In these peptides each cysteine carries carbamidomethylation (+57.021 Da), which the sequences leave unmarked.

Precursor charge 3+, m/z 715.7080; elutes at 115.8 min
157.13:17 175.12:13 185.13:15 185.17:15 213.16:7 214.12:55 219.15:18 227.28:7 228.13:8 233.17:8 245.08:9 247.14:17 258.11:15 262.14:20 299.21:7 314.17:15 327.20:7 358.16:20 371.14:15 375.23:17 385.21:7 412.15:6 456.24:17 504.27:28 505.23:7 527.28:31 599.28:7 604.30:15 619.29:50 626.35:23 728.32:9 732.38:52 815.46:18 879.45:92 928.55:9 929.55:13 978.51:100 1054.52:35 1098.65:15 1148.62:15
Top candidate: AAALEAVQENGIVFIDEIDK - 0.99
Modified residues: none
Calculated monoisotopic mass: 2144.1001 Da
Error: +1.0 ppm
Backbone bonds with an ion: 14 of 19
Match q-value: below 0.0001
Observed mass: 2144.102 Da
Order not fixed by the main ion series: Q8-N10, D19-K20
Interpreted peaks: {"int. AL-CO": 157.13, "int. AL": 185.13, "int. IV-CO": 185.17, "int. IV": 213.16, "b3": 214.12, "int. VF-CO": 219.15, "int. VQ": 228.13, "int. DE": 245.08, "int. VF": 247.14, "int. QE": 258.11, "y2": 262.14, "a4": 299.21, "int. ALE": 314.17, "b4": 327.20, "int. IDE": 358.16, "y3": 375.23, "int. AALE": 385.21, "b5": 456.24, "y4": 504.27, "int. FIDE": 505.23, "b6": 527.28, "y5": 619.29, "b7": 626.35, "y6": 732.38, "y7": 879.45, "y8": 978.51, "b11": 1054.52, "y10": 1148.62}

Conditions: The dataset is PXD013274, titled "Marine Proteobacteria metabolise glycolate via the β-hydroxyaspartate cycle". Taxonomy: Paracoccus denitrificans PD1222. The sample: strain: PD1222; material: cells; time: mid-exponential phase; extract: SDS lysate, tryptic peptides (SP3). The proteins had been digested by trypsin. Instrument used: Q Exactive.